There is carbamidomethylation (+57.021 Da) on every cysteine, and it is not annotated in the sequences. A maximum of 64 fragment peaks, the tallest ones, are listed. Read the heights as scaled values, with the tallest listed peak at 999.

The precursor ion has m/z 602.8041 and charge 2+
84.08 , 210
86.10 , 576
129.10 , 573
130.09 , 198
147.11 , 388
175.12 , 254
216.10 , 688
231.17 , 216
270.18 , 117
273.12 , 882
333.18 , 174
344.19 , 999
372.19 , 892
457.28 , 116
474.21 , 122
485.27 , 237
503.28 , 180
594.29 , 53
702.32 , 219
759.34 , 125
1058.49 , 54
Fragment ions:
84.08 → immonium K-NH3
86.10 → immonium L/I
129.10 → y1-H2O
130.09 → y1-NH3
147.11 → y1
333.18 → y3
474.21 → b4
485.27 → y5-H2O
503.28 → y5
594.29 → precursor-NH3++
702.32 → b6
759.34 → b7
1058.49 → b10
Possible sequences:
  RAMDIDGLGEK (0.99)
Mods: none; Elemental formula: C49H85N15O18S; Theoretical neutral mass: 1203.5918 Da; Bonds covered: 5 of 10; From protein: DNA ligase (ligA, Q88F25)

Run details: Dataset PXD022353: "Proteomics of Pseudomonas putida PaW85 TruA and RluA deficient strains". The sample originates from Pseudomonas putida KT2440. Digestion of the proteins employed trypsin. Instrument: LTQ Orbitrap XL.